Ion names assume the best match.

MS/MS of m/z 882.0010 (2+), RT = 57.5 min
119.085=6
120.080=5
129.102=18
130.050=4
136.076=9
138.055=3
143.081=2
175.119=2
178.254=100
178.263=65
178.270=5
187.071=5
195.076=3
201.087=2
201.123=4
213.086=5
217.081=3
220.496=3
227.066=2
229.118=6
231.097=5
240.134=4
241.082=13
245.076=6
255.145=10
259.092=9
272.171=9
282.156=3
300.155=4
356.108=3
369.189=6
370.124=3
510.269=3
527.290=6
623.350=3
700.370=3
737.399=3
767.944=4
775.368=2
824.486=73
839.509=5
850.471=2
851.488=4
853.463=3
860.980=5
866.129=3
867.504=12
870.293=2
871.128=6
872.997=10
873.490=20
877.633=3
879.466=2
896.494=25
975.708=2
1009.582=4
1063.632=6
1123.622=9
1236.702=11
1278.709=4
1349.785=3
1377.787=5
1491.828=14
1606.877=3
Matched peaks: 143.081 [internal AA] | 175.119 [y1+] | 201.123 [a2+] | 229.118 [b2+] | 255.145 [y2-NH3+] | 272.171 [y2+] | 300.155 [b3+] | 369.189 [y3-NH3+] | 510.269 [b5-NH3+] | 527.290 [b5+] | 623.350 [b6-NH3+] | 700.370 [y6+] | 737.399 [b7-NH3+] | 767.944 [y14++] | 824.486 [y15++] | 839.509 [a8+] | 850.471 [b8-NH3+] | 867.504 [b8+] | 872.997 [precursor-H2O++] | 873.490 [precursor-NH3++] | 879.466 [y8-NH3+] | 896.494 [y8+] | 1009.582 [y9+] | 1063.632 [b10+] | 1123.622 [y10+] | 1236.702 [y11+] | 1278.709 [b12+] | 1349.785 [a13+] | 1377.787 [b13+] | 1491.828 [b14+]
Sequences that fit:
#1 DIAARLNIPVSQVNPR | almost certain
Chemical formula: C76H131N25O23
Monoisotopic mass: 1761.9850 Da
Intensity explained: 46%
Bond coverage: 12 of 15
Order not shown by the fragments: A4-R5, P9-V10, S11-Q12

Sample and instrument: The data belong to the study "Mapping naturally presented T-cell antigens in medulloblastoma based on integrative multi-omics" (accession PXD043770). Sample origin: Homo sapiens. Sample conditions: material: brain tumor tissue; clinical group: medulloblastoma; extract: HLA class II immunoprecipitation (Tü39 and L243). No digest: the peptides were measured without adding a protease. Precursors were fragmented using HCD; instrument: Orbitrap Fusion Lumos.